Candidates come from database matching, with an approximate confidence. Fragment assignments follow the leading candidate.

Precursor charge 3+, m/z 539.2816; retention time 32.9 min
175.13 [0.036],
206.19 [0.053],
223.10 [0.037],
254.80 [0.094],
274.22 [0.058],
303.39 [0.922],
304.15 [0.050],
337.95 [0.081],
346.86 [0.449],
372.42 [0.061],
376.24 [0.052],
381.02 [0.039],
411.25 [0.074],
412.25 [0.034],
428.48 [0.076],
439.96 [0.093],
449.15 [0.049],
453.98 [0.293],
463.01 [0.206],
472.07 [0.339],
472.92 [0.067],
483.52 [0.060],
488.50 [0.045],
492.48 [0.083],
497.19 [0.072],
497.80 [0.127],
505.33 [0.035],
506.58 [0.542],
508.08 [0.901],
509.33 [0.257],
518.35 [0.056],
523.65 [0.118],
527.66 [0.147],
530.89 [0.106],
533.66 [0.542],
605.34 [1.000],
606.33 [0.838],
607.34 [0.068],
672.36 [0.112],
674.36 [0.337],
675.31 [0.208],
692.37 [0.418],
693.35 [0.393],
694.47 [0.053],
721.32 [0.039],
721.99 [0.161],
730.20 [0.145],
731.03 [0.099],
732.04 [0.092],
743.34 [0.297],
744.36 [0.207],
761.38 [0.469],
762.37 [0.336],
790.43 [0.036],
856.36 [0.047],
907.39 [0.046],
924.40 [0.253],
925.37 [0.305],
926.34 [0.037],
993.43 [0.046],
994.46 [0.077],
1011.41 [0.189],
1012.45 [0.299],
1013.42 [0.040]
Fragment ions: 605.34 (y5); 303.39 (y5^2+); 508.08 (y4); 506.58 (b7^2+); 761.38 (b5); 346.86 (y6^2+); 692.37 (y6); 472.07 (y8^2+); 674.36 (b4); 743.34 (b5-H2O); 453.98 (b6-H2O^2+); 924.40 (b6); 463.01 (b6^2+ or y8-H2O^2+); 1011.41 (b7); 254.80 (y4^2+); 428.48 (y7^2+); 411.25 (y3); 497.19 (b7-H2O^2+); 274.22 (y2); 206.19 (y3^2+); 993.43 (b7-H2O); 721.32 (b11^2+); 175.13 (y1)
Candidate: (tmt)-LESDSYSPPHVR
How sure: 0.99
Molecular formula: C68[13C]4H111N18[15N]O23; Share of listed intensity explained: 56%; Source protein: Ral GTPase-activating protein subunit beta (RALGAPB, Q86X10); Location: 1447-1458

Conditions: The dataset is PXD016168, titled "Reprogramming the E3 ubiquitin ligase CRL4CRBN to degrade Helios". The sample under study is from Homo sapiens. Sample details: run type: fraction series; strain: Jurkat; material: cells; health: T-cell acute lymphoblastic leukemia cell line; time: 4 hours; tmt channels: vehicle (DMSO) x3, ALV1 1 µM, ALV2 1 µM; fraction: 5. The protease used was trypsin. Spectra were acquired by CID fragmentation; the instrument was Orbitrap Fusion Lumos. Fragment m/z values are accurate only to about 0.5.